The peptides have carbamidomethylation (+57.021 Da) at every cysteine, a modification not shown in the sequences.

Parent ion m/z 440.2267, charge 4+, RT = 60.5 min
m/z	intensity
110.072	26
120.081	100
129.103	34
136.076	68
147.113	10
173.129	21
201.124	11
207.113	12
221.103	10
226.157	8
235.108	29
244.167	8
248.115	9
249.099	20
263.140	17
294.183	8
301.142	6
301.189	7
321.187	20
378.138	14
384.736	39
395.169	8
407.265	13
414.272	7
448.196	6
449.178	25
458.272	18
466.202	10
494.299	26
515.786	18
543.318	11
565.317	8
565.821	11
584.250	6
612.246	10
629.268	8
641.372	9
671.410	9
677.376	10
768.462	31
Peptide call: QHEAYVDFPKELGPK - 0.99
PTMs: none
Chemical formula: C81H120N20O24
Calculated monoisotopic mass: 1756.8784 Da
Bond coverage: 12 of 14
Precursor neutral mass: 1756.878 Da
Order not fixed by the main ion series: Q1-E3
Fragment annotation: 147.113 -> y1; 244.167 -> y2; 301.189 -> y3; 414.272 -> y4; 543.318 -> y5; 671.410 -> y6; 768.462 -> y7; 384.736 -> y7 2+; 458.272 -> y8 2+; 515.786 -> y9 2+; 565.317 -> y10 2+; 395.169 -> b3; 466.202 -> b4; 629.268 -> b5; 129.103 -> y1-H2O; 226.157 -> y2-H2O; 248.115 -> b2-H2O; 249.099 -> b2-NH3; 378.138 -> b3-NH3; 448.196 -> b4-H2O; 449.178 -> b4-NH3; 612.246 -> b5-NH3; 207.113 -> internal AY-CO; 235.108 -> internal AY; 263.140 -> internal YV; 110.072 -> imm H; 120.081 -> imm F; 136.076 -> imm Y

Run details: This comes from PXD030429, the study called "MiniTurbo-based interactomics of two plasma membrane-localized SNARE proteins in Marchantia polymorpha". The analysed material came from Marchantia polymorpha. Proteins were cut into peptides with trypsin. MS/MS on Q Exactive, fragmentation by HCD.